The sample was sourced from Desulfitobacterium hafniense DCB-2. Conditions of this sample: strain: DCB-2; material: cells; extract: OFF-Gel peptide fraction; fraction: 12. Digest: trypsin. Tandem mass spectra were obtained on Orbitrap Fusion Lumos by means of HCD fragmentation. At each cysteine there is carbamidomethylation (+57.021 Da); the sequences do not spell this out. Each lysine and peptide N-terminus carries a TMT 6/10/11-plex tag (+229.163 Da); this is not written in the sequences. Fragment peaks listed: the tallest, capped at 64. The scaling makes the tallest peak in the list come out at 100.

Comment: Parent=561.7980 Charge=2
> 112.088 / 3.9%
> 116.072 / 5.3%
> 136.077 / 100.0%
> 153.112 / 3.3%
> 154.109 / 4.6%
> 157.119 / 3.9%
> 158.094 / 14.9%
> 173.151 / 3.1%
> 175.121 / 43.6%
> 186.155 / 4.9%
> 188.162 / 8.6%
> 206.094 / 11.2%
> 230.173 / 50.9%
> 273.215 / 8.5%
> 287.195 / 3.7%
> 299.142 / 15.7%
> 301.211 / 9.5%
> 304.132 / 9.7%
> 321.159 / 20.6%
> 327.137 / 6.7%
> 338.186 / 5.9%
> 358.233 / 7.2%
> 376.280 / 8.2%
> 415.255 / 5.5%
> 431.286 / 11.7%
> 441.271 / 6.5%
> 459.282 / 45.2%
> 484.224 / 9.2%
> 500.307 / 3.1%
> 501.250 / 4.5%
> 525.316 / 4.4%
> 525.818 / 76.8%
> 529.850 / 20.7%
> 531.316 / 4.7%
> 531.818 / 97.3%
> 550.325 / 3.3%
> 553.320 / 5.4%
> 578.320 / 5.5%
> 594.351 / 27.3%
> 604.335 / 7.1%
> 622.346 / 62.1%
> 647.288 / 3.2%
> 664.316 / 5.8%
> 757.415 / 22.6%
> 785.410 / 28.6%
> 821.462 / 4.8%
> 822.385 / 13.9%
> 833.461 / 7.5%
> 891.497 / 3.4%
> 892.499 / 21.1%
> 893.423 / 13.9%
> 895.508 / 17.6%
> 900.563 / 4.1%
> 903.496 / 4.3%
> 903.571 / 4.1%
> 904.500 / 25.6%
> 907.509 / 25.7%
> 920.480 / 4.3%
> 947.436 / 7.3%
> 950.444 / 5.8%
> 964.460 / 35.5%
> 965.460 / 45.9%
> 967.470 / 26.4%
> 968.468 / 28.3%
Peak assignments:
y1 175.121
y2 338.186
y3 501.250
y4 664.316
y6 822.385
b1 301.211
b2 358.233
b3 459.282
b4 622.346
b5 785.410
y1-NH3 158.094
y2-NH3 321.159
y3-NH3 484.224
y4-NH3 647.288
b3-H2O 441.271
b4-H2O 604.335
a1 273.215
a3 431.286
a4 594.351
a5 757.415
R-NH3 immonium 112.088
Y immonium 136.077
whole tag 230.173
Call: AGTYYYR
Confidence in the match: 0.99
Modified residues: only the fixed ones; Precursor mass error: +9.4 ppm; Share of listed intensity explained: 46%; Cleavages seen: 6 of 6; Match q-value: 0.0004; Organism: Desulfitobacterium hafniense; Observed mass: 1121.581 Da; Residues the ladder does not order: none